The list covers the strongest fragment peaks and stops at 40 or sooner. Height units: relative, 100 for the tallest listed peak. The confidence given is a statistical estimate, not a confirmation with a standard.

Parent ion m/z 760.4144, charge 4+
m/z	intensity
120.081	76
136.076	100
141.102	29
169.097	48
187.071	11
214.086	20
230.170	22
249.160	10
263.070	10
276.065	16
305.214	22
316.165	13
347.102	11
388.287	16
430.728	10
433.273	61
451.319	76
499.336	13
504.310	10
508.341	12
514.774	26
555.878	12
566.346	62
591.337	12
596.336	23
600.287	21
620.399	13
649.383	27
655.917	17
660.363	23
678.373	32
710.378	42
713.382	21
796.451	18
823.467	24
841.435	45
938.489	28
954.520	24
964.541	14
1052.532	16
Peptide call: (tmtpro)-QASSYIC(cam)DAGEELAELNK(tmtpro)K(tmtpro)
Confidence: firm
Runners-up: none
Calculated monoisotopic mass: 3037.6212 Da | Backbone bonds with an ion: 11 of 18 | Neutral mass: 3037.628 Da | Stretches of unproven order: C7-L13, N17-K18
Peak labels: y1+ at 451.32; y3++ at 499.34; y4++ at 555.88; y5++ at 620.40; y6++ at 655.92; b1+ at 433.27; b2+ at 504.31; b3+ at 591.34; b4+ at 678.37; b5+ at 841.44; b6+ at 954.52; b4-H2O+ at 660.36; int DA at 187.07; int C(cam)D at 276.07; int C(cam)DA at 347.10; imm(Y) at 136.08; whole tag at 305.21

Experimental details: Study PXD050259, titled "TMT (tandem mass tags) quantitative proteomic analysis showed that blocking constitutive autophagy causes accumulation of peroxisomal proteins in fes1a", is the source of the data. Origin (species): Arabidopsis thaliana. The peptides come from proteins digested with trypsin. Measured on Q Exactive HF (HCD).